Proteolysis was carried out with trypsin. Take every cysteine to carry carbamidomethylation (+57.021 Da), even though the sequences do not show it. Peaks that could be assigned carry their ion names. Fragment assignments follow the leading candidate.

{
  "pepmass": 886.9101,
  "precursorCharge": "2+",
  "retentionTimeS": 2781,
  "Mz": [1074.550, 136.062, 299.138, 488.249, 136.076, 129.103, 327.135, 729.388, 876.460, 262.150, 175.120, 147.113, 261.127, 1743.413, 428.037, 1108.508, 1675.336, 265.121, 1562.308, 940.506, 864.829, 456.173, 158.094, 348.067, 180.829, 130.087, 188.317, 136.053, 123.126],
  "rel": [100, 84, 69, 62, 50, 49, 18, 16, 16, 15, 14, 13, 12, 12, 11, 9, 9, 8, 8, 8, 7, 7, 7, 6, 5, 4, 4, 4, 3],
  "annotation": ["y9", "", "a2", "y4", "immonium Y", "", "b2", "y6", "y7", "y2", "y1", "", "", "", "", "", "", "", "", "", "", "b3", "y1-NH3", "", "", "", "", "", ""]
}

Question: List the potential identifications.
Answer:
  YYEENPTFIQPESR: 0.99

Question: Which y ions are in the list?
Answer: y1, y2, y4, y6, y7 and y9.

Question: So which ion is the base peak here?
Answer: The peak at m/z 1074.550 comes from y9, that is, the last 9 residues (PTFIQPESR), charge 1+.

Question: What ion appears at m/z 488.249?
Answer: The peak at m/z 488.249 is the ion y4, which here means the last 4 residues (PESR), charge 1+.